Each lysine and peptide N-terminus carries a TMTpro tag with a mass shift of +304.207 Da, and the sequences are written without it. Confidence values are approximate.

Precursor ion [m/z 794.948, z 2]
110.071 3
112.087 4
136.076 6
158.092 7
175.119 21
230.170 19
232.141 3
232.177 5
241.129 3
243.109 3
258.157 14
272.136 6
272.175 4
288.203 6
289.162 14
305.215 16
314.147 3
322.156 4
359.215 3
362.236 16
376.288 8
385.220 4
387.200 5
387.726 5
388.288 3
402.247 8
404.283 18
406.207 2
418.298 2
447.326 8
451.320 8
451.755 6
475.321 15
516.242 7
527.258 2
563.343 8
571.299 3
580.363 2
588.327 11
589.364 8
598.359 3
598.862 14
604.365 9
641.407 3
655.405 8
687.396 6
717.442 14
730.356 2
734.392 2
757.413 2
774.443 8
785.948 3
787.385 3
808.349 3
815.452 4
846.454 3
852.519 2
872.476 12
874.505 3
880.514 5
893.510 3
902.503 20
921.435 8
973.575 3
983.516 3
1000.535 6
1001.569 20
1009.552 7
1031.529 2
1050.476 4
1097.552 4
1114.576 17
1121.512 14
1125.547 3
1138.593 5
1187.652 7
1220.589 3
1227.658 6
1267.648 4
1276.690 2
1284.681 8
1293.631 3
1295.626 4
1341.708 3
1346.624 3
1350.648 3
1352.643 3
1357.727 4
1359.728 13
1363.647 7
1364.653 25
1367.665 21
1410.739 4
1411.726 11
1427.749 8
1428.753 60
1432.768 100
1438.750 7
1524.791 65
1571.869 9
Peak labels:
y1: 175.119
b7: 1001.569
b6: 902.503
y10: 1114.576
intact tag: 305.215
b1: 362.236
b2: 475.321
y3: 289.162
y8: 872.476
y5: 588.327
a2: 447.326
y4: 402.247
b3: 589.364
b5: 774.443
y1-NH3: 158.092
b8: 1187.652
y9: 1000.535
y3-NH3: 272.136
y6: 687.396
y11: 1227.658
y10-NH3: 1097.552
y4-NH3: 385.220
imm R-NH3: 112.087
y7: 815.452
y5-NH3: 571.299
y2: 232.141
a7: 973.575
a6: 874.505
int QGQ: 314.147
precursor-H2O++: 785.948
y9-NH3: 983.516
b5-NH3: 757.413
Best match: GINQGQVWIGGR
Chance of being right: 0.99
Other contenders: nothing close
Chemical formula: C64[13C]7H114N20[15N]2O19
Monoisotopic mass: 1587.8806 Da
Cleavages seen: 11 of 11
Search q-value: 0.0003
Stretches of unproven order: none

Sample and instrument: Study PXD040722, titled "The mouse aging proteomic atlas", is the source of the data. The sample material stems from Mus musculus. The sample: strain: C57BL/6J; genotype: wild type; mixed in run: ages 6, 15, 24 and 30 months. Digestion of the proteins employed trypsin. The instrument in this experiment was Orbitrap Fusion Lumos.